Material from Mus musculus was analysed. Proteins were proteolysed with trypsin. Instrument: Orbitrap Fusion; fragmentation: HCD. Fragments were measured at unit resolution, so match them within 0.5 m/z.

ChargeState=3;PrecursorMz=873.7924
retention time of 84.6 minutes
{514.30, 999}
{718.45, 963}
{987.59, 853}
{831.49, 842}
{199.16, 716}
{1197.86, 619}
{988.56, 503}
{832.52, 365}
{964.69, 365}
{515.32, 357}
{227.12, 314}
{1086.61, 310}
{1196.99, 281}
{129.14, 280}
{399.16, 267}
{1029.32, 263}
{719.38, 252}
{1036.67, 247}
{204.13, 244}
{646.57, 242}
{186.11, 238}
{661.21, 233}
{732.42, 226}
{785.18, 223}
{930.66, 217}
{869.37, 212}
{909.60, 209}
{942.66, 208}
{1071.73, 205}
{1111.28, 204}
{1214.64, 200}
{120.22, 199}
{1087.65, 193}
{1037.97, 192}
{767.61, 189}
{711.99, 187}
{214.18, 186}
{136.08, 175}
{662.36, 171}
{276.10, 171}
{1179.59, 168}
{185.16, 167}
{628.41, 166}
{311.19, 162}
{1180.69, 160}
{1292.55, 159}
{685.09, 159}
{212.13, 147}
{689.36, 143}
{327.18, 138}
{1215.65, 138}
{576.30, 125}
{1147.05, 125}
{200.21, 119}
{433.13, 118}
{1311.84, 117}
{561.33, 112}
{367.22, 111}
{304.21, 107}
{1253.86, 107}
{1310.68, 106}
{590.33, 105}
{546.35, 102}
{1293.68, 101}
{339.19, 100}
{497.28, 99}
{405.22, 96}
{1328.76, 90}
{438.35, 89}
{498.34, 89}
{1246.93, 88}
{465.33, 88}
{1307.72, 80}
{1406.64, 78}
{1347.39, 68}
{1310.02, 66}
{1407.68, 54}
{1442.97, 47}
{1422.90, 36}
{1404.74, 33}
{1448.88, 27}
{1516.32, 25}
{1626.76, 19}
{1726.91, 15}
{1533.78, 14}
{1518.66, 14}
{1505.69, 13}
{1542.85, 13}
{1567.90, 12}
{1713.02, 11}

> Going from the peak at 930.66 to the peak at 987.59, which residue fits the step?
The difference is 56.93, which corresponds to glycine (G), residue mass 57.02.

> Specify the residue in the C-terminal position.
Lysine (K).

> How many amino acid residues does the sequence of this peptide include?
Residues: 25.

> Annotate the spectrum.
120.22	immonium F
129.14	y1-H2O
186.11	y2-H2O
199.16	a2
204.13	y2
227.12	b2
399.16	b4 or y4-H2O
497.28	y5-NH3
514.30	y5
515.32	y5 13C
546.35	b5
718.45	y7
719.38	y7 13C
767.61	b14(2+)
831.49	y8
832.52	y8 13C
909.60	y18(2+)
930.66	y9
942.66	b18-H2O(2+)
964.69	y19-H2O(2+)
987.59	y10
988.56	y10 13C
1037.97	y20(2+)
1086.61	y11
1087.65	y11 13C
1111.28	y21(2+)
1196.99	y23(2+)
1214.64	y12
1215.65	y12 13C
1253.86	y24(2+)
1292.55	b12
1293.68	b12 13C
1442.97	y14
1533.78	b14

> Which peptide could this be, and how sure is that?
LLGDFQQSCGKDIQVGVIGFPNVGK, probability 99%

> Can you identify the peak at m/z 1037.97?
The ion y20(2+) gives the peak at m/z 1037.97; it corresponds to the last 20 residues (QQSCGKDIQVGVIGFPNVGK), charge 2+.

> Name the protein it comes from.
Guanine nucleotide-binding protein-like 3 (Gnl3, Q8CI11), residues 238 to 262.